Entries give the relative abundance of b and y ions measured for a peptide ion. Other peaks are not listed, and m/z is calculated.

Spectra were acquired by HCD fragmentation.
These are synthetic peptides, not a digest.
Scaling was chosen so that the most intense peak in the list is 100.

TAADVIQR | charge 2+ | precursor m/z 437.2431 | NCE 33
173.092; 56 b2
175.119; 92 y1
244.129; 8 b3
303.178; 12 y2
359.156; 5 b4
416.262; 25 y3
515.330; 58 y4
630.357; 43 y5
701.394; 100 y6
772.431; 19 y7

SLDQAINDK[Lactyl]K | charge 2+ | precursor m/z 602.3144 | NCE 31
147.113; 25 y1
201.123; 95 b2
316.150; 41 b3
345.195; 1 y5 2+
347.229; 100 y2
380.714; 1 y6 2+
444.209; 11 b4
444.743; 3 y7 2+
462.256; 28 y3
502.256; 4 y8 2+
515.246; 19 b5
529.262; 2 b9 2+
558.798; 1 y9 2+
576.299; 84 y4
628.330; 2 b6
689.383; 79 y5
742.373; 1 b7
760.420; 93 y6
857.400; 2 b8
888.479; 24 y7
1003.505; 92 y8
1057.516; 1 b9
1116.589; 1 y9

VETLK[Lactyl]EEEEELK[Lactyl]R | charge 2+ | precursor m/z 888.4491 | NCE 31
175.119; 100 y1
229.118; 76 b2
330.166; 93 b3
375.235; 10 y2
438.227; 2 y6 2+
443.250; 35 b4
451.229; 5 b7 2+
488.319; 15 y3
617.362; 26 y4
643.366; 16 b5
667.328; 17 y9 2+
701.335; 1 b11 2+
723.870; 3 y10 2+
746.404; 18 y5
772.409; 10 b6
875.447; 11 y6
901.451; 7 b7
1004.490; 33 y7
1030.494; 12 b8
1133.532; 83 y8
1288.579; 1 b10
1333.648; 58 y9
1446.732; 5 y10
1547.780; 5 y11
1676.823; 3 y12

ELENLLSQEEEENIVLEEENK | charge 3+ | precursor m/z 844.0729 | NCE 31
131.081; 5 y2 2+
147.113; 45 y1
243.134; 46 b2
260.124; 2 y4 2+
261.156; 22 y2
390.198; 36 y3
486.219; 34 b4
487.264; 2 y8 2+
519.241; 21 y4
599.304; 23 b5
648.284; 41 y5
712.388; 15 b6
761.368; 47 y6
860.436; 100 y7
866.400; 6 y14 2+
927.478; 15 b8
973.520; 18 y8
1056.521; 4 b9
1080.021; 3 y18 2+
1087.563; 20 y9
1185.563; 11 b10
1314.606; 10 b11
1345.648; 6 y11
1557.692; 2 b13

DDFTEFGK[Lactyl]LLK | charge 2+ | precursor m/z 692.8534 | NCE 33
147.113; 31 y1
231.061; 46 b2
260.197; 22 y2
373.281; 30 y3
378.130; 21 b3
479.177; 14 b4
573.397; 12 y4
608.220; 4 b5
630.419; 64 y5
777.487; 100 y6
906.529; 79 y7
1007.577; 85 y8
1012.426; 1 b8
1154.646; 12 y9

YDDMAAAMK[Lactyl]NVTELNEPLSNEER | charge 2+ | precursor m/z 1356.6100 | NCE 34
175.119; 25 y1
279.098; 10 b2
304.162; 21 y2
394.124; 42 b3
433.204; 9 y3
525.165; 2 b4
547.247; 8 y4
596.202; 5 b5
634.279; 19 y5
667.239; 6 b6
738.276; 7 b7
747.363; 5 y6
844.416; 100 y7
973.458; 19 y8
1087.501; 30 y9
1200.585; 37 y10
1329.628; 18 y11
1430.676; 45 y12
1529.744; 15 y13
1643.787; 22 y14
1843.903; 12 y15
1974.944; 8 y16